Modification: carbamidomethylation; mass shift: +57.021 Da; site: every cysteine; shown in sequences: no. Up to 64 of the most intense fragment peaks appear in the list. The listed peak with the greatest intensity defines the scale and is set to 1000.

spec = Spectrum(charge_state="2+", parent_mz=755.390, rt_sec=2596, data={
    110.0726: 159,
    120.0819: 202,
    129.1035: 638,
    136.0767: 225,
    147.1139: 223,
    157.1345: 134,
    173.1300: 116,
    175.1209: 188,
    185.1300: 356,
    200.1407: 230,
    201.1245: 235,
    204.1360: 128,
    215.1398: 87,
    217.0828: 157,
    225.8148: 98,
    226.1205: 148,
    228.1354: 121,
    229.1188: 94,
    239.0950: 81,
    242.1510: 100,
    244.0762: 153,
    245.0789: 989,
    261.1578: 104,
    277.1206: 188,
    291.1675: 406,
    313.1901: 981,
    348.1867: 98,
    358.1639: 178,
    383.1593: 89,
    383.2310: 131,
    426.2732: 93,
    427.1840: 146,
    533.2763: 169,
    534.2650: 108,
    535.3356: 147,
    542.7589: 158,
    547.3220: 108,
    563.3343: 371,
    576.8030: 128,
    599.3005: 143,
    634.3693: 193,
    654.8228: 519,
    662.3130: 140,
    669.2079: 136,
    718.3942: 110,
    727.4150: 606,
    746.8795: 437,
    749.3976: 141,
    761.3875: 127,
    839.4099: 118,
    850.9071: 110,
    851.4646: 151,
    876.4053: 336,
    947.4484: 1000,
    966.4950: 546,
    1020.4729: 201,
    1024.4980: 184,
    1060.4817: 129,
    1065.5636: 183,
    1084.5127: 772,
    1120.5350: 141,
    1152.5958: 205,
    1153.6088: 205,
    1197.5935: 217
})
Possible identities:
- ALQLHADVENQSGK (prob. 0.99)
PTMs: none
Elemental formula: C63H104N20O23
Calculated mass: 1508.7583 Da
Bonds covered: 11 of 13
Species: Homo sapiens
Neutral mass: 1508.765 Da
Explained peaks: 147.11: y1, 204.14: y2, 291.17: y3, 533.28: y5, 662.31: y6, 761.39: y7, 876.41: y8, 947.45: y9, 1084.51: y10, 542.76: y10²⁺, 1197.59: y11, 599.30: y11²⁺, 185.13: b2, 313.19: b3, 426.27: b4, 563.33: b5, 634.37: b6, 749.40: b7, 129.10: y1-H2O, 654.82: y12-NH3²⁺, 157.13: a2, 535.34: a5, 746.88: precursor-NH3²⁺, 201.12: int. VE-CO, 229.12: int. VE, 242.15: int. LQ, 110.07: immonium H

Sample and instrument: Sample organism: Homo sapiens. The peptide ions were fragmented by HCD.